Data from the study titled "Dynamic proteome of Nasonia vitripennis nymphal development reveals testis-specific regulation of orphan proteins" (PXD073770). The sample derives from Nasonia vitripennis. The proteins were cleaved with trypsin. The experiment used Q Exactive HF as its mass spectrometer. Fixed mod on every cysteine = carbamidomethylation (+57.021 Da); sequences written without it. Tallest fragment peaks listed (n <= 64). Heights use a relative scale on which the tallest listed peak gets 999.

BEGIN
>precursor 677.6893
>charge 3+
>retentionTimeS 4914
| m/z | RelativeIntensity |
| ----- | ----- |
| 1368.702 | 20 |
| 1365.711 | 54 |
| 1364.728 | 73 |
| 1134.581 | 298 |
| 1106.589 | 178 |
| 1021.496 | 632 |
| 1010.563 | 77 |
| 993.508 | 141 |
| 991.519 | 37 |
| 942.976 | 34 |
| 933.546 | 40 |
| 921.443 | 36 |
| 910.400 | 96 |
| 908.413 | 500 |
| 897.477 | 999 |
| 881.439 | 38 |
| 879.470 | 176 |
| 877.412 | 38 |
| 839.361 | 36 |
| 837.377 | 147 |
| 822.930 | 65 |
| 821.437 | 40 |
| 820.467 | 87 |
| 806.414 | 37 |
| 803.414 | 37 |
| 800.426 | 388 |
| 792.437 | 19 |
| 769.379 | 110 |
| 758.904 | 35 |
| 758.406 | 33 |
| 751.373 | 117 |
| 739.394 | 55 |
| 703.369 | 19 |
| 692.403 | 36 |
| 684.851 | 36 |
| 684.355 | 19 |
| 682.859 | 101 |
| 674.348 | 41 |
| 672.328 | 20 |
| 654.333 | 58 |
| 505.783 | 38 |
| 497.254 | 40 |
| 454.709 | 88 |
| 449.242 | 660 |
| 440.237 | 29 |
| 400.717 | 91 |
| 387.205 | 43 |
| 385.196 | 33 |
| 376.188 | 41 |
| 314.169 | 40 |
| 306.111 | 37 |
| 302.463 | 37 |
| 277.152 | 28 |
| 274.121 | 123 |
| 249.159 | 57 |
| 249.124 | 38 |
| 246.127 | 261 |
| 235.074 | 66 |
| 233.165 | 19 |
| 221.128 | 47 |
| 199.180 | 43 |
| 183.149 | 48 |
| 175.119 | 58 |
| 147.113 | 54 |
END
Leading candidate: CLIEALDAILPPSRPTDK and a sodium ion in place of a proton (+21.982 Da), position not fixed by the fragments
Conf.: 0.90
Fragment ions: 147.113 = y1+, 246.127 = a2+, 274.121 = b2+, 314.169 = int. IEA, 387.205 = b3+, 400.717 = y7++, 440.237 = y8-H2O++, 449.242 = y8++, 505.783 = y9++, 703.369 = y6+, 758.406 = y14++, 758.904 = y14++ M+1, 800.426 = y7+, 822.930 = y15++, 837.377 = b7+, 879.470 = y16++, 897.477 = y8+, 908.413 = b8+, 942.976 = b17++, 993.508 = a9+, 1010.563 = y9+, 1021.496 = b9+, 1106.589 = a10+, 1134.581 = b10+